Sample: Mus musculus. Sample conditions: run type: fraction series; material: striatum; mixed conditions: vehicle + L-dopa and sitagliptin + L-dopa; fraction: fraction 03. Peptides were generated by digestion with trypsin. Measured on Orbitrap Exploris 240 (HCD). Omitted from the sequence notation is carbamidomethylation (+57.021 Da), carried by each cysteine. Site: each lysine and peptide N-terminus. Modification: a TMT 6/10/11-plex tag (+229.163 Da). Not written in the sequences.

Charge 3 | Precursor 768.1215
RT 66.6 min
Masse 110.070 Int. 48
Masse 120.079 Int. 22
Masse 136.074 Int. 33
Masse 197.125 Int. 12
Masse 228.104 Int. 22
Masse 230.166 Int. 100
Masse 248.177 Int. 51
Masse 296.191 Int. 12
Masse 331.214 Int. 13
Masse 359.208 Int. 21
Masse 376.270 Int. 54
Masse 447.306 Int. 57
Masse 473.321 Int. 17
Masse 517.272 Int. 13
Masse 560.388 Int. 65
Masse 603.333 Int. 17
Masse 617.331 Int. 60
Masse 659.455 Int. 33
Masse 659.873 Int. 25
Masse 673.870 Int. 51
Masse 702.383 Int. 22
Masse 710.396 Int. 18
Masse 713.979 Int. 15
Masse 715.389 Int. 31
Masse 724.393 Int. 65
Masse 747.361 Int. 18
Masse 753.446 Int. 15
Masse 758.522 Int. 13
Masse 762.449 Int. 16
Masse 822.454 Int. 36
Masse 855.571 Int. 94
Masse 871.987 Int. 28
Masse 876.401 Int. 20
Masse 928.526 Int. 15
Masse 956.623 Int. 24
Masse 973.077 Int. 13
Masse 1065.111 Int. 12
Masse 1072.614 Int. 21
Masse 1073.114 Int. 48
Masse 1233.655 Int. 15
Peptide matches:
* ESATEEKLTPVVLAK, 99%
Modified residues: only the fixed ones | Precursor mass error: -14.6 ppm | Explained intensity: 70% | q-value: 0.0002 | Neutral mass: 2301.343 Da
Identified fragments:
Masse 110.070 Int. 48 n/a
Masse 120.079 Int. 22 n/a
Masse 136.074 Int. 33 n/a
Masse 197.125 Int. 12 internal PV
Masse 228.104 Int. 22 n/a
Masse 230.166 Int. 100 intact tag
Masse 248.177 Int. 51 n/a
Masse 296.191 Int. 12 internal PVV
Masse 331.214 Int. 13 a1
Masse 359.208 Int. 21 b1
Masse 376.270 Int. 54 y1
Masse 447.306 Int. 57 y2
Masse 473.321 Int. 17 n/a
Masse 517.272 Int. 13 b3
Masse 560.388 Int. 65 y3
Masse 603.333 Int. 17 n/a
Masse 617.331 Int. 60 b7^2
Masse 659.455 Int. 33 y4
Masse 659.873 Int. 25 n/a
Masse 673.870 Int. 51 b8^2
Masse 702.383 Int. 22 n/a
Masse 710.396 Int. 18 n/a
Masse 713.979 Int. 15 y9^2
Masse 715.389 Int. 31 b9-18^2
Masse 724.393 Int. 65 b9^2
Masse 747.361 Int. 18 b5
Masse 753.446 Int. 15 n/a
Masse 758.522 Int. 13 y5
Masse 762.449 Int. 16 p-17^3
Masse 822.454 Int. 36 b11^2
Masse 855.571 Int. 94 y6
Masse 871.987 Int. 28 b12^2
Masse 876.401 Int. 20 b6
Masse 928.526 Int. 15 b13^2
Masse 956.623 Int. 24 y7
Masse 973.077 Int. 13 n/a
Masse 1065.111 Int. 12 n/a
Masse 1072.614 Int. 21 n/a
Masse 1073.114 Int. 48 n/a
Masse 1233.655 Int. 15 b7